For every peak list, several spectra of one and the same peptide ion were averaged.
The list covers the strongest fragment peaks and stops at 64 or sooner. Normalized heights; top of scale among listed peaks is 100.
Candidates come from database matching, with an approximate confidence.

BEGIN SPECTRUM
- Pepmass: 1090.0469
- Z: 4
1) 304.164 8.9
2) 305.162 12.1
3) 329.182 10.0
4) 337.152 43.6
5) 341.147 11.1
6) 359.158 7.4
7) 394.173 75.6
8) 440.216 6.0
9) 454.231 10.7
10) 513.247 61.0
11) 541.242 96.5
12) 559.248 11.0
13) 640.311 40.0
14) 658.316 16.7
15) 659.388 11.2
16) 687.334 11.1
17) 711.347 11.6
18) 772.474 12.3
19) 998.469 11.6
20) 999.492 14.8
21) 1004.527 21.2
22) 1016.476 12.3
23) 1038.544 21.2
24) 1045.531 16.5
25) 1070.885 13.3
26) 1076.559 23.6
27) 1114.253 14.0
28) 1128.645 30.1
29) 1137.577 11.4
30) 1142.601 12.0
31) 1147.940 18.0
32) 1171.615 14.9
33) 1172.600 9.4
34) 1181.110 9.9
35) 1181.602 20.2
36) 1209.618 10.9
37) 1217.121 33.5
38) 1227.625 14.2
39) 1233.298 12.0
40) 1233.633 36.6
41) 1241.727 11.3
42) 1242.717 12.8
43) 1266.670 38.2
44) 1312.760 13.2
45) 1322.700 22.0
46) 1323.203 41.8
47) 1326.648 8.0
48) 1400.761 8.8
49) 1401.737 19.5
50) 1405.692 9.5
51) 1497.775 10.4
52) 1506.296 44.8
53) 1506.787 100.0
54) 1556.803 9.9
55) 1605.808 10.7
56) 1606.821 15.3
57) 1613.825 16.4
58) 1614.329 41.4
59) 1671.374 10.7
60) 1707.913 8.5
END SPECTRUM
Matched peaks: 304.164: y2 +ER, 659.388: y5 +NKL, 772.474: y6 +I, 1128.645: y9 +NEL, 1241.727: y10 +I, 1312.760: y11 +A, 1707.913: y14 +MYT, 1137.577: y19++, 1181.110: y20++ +S, 1322.700: y23++ +LVA, 1400.761: y25++ +GV, 1506.787: y27++ +PN(+0.98), 1038.544: y28+++ +T, 1671.374: y30++ +IN(+0.98), 559.248: b5, 658.316: b6 +V, 1016.476: b10, 1233.633: b35+++, 1172.600: y20-NH3++, 1497.775: y27-H2O++, 1605.808: y29-H2O++, 337.152: b3-H2O, 394.173: b4-H2O, 541.242: b5-H2O, 640.311: b6-H2O, 711.347: b7-H2O, 998.469: b10-H2O, 359.158: internal ADAT, 1181.602: y20++ isotope, 1242.717: y10 isotope, 1323.203: y23++ isotope
Top candidate: EPQGFVADATIN(+0.98)TPN(+0.98)GVLVASGKHEDMYTAINELINKLER (80%); or EPQGFVADATINTPN(+0.98)GVLVASGKHEDMYTAIN(+0.98)ELINKLER (5%)
Taxon: Escherichia coli

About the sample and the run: The sample was obtained from Escherichia coli. These are HCD spectra.